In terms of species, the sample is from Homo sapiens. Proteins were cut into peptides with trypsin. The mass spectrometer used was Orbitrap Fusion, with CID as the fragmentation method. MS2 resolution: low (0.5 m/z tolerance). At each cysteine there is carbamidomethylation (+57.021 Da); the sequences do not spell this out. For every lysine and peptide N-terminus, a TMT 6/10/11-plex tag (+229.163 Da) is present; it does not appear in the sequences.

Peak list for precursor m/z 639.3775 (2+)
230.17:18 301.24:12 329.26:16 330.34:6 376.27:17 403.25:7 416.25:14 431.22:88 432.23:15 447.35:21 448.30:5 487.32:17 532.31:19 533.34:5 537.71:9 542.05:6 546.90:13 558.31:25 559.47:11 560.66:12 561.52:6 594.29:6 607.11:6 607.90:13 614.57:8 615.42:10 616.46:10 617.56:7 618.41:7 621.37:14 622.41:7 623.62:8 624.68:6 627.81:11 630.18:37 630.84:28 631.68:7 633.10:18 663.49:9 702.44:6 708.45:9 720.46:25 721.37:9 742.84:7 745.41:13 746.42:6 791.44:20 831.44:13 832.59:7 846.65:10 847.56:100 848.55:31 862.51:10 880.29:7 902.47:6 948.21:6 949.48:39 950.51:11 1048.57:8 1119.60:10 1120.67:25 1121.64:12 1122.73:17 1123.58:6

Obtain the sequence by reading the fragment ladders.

The precursor ion (m/z 639.3775, charge 2+) has a neutral mass of 1276.740 Da.

The y-ion series, read from the C-terminus, with a start of 19.018 (water plus a proton):
y1 376.27: +357.25 = K(+229.16)
y2 447.35: +71.08 = A
y4 663.49: +216.14 = perhaps D + T, or E + S (order unknown)
y5 720.46: +56.97 = G
y6 791.44: +70.98 = A
y7 862.51: +71.07 = A
y8 949.48: +86.97 = S
Spacing between the final y ion and MH+: 328.27 = V with the terminal +229.16

b ladder, read from the N-terminal end, beginning with a proton (1.007):
b1 329.26: +328.25 = V with the terminal +229.16
b2 416.25: +86.99 = S
b3 487.32: +71.07 = A
b4 558.31: +70.99 = A
b5 615.42: +57.11 = G
b7 831.44: +216.02 = perhaps D + T, or E + S (order unknown)
b8 902.47: +71.03 = A
From: last b ion; to: whole peptide (MH+ - H2O); difference: 357.27 = K(+229.16)

Result: VSAAG<gap 216.02>AK, incomplete where a mass is shown.

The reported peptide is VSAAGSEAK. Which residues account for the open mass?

216.02 = SE (calculated 216.075)
The peptide's calculated mass is 1276.739 Da.

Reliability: 99%
Peak labels:
y8 949.48
prec-H2O++ 630.18
y5 720.46
b4 558.31
y2 447.35
y6 791.44
b3 487.32
y1 376.27
b1 329.26
b2 416.25
b7 831.44
a1 301.24
y8 isotope 950.51
b4 isotope 559.47
b5 615.42
y7 862.51
y5 isotope 721.37
y4 663.49
b7 isotope 832.59
b8 902.47
y2 isotope 448.30